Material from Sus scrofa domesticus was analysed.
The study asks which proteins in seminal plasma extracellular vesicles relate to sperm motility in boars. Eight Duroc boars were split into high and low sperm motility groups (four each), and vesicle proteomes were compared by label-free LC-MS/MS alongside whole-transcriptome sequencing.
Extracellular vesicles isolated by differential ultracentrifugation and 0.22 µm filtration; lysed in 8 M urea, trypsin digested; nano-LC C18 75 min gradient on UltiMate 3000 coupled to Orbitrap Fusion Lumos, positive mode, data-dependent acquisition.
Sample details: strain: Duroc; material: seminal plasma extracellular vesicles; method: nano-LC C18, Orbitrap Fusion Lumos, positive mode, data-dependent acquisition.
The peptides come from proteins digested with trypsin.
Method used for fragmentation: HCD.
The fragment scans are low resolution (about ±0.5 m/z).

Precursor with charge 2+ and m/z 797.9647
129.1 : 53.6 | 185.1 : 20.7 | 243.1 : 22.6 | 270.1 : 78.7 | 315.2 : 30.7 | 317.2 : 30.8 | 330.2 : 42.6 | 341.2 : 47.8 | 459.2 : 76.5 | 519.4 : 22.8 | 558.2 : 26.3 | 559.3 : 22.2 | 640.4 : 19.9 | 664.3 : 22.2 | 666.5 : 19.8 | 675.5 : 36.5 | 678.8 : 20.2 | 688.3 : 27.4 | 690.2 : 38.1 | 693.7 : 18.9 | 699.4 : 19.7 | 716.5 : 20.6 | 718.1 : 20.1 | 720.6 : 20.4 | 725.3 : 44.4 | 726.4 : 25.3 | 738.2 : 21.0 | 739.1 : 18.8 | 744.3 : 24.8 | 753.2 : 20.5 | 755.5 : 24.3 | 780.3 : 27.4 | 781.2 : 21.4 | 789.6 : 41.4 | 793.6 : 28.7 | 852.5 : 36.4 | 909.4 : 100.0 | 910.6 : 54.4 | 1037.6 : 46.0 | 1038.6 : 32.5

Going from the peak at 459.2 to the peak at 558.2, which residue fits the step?
The residue mass of valine (V) is 99.1, which matches the gap of 99.0.

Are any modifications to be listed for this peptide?
Negative.

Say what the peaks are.
- 129.1: y1-H2O
- 317.2: y3
- 330.2: b3
- 459.2: b4
- 519.4: y10^2+
- 558.2: b5
- 640.4: y6-H2O
- 675.5: b13^2+
- 690.2: y13^2+
- 755.5: y7
- 852.5: y8
- 909.4: y9
- 910.6: y9 isotope
- 1037.6: y10
- 1038.6: y10 isotope

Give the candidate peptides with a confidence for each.
TDLEVKGPPNVKAVK
Confidence: 0.99
Next best: n/a

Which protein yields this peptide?
Basigin (BSG, A0A0B8RT65), residues 97 to 111.